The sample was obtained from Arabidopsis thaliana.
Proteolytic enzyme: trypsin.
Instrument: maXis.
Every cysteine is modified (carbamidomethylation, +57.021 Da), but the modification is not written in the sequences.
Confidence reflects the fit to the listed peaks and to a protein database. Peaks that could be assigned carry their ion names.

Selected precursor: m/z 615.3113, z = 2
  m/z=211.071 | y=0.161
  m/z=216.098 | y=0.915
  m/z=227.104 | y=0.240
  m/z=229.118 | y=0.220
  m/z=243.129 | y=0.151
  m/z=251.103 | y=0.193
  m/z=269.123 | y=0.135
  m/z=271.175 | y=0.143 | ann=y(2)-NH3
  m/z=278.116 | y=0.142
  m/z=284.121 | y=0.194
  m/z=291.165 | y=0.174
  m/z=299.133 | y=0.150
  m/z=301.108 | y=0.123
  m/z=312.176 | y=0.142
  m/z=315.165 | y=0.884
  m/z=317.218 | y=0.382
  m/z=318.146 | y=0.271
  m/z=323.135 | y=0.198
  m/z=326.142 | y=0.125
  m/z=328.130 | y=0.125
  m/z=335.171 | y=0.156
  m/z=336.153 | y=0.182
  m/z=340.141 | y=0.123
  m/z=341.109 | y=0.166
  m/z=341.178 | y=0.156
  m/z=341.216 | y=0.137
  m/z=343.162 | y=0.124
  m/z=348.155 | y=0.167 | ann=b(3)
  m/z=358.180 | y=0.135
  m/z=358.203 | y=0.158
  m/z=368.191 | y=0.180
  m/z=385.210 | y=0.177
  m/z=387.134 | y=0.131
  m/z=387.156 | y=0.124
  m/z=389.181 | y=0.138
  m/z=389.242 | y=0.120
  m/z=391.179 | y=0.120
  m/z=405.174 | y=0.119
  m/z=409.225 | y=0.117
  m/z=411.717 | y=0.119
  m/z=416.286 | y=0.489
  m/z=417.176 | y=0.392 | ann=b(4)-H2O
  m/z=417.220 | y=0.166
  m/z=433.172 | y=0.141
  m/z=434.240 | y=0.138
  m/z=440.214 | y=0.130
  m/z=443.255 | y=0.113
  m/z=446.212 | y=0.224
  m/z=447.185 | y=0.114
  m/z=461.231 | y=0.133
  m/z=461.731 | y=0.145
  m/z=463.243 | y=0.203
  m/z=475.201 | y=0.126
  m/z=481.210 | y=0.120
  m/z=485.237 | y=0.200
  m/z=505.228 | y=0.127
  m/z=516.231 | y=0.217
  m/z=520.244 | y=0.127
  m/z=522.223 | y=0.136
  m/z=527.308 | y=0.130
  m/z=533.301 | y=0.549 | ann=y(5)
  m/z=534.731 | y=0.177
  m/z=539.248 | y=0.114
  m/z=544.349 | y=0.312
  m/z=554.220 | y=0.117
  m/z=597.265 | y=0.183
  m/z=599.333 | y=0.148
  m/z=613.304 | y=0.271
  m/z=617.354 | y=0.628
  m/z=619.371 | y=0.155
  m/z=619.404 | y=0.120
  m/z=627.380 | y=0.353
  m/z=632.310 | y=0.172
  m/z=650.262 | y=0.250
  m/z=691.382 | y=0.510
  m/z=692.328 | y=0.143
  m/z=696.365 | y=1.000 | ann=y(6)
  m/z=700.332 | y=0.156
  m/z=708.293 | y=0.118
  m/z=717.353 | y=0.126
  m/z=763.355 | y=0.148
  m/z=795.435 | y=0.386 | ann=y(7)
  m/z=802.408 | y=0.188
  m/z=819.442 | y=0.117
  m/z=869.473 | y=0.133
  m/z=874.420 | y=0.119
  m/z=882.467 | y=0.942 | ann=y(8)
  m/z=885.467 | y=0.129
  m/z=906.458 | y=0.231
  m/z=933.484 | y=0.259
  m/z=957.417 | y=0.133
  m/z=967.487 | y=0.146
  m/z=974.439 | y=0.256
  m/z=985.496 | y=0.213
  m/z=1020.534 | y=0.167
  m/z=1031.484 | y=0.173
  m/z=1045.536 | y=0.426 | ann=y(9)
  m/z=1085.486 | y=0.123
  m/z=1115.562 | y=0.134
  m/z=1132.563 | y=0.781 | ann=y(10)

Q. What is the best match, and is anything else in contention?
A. PSYSVYSSALR 99%

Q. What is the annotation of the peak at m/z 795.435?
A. The m/z 795.435 peak is y(7), meaning the last 7 residues (VYSSALR), charge 1+.